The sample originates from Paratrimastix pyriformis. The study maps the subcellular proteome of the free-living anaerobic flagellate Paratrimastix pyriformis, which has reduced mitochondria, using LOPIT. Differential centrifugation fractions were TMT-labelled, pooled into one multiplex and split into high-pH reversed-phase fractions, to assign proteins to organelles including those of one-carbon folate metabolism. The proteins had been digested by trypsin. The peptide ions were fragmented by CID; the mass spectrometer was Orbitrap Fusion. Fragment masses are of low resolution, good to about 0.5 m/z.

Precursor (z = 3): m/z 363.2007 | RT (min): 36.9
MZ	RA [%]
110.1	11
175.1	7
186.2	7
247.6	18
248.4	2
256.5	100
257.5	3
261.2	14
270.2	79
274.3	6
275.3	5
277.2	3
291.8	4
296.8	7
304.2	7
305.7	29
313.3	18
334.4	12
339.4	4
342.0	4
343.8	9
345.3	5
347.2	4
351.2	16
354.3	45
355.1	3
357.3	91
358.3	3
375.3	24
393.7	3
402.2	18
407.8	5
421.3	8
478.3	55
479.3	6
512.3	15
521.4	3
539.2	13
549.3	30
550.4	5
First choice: (tmt)-GDHAGFVR
ID confidence: 99%
PTMs: a TMT 6/10/11-plex tag on the N-terminus
Formula: C45[13C]4H75N14[15N]O13
Precursor mass error: +2.7 ppm
Share of listed intensity explained: 55%
Source protein: Glucose-6-phosphate 1-dehydrogenase (PAPYR_3263, A0ABQ8UN60)
Stretches of unproven order: G1-D2
Labelled peaks: 175.1 y_1; 274.3 y_2; 421.3 y_3; 478.3 y_4; 549.3 y_5; 343.8 y_6^2; 402.2 b_2; 539.2 b_3; 270.2 b_3^2; 305.7 b_4^2; 334.4 b_5^2; 407.8 b_6^2; 521.4 b_3-18; 357.3 precursor-18^3; 110.1 imm H; 479.3 y_4 iso1; 550.4 y_5 iso1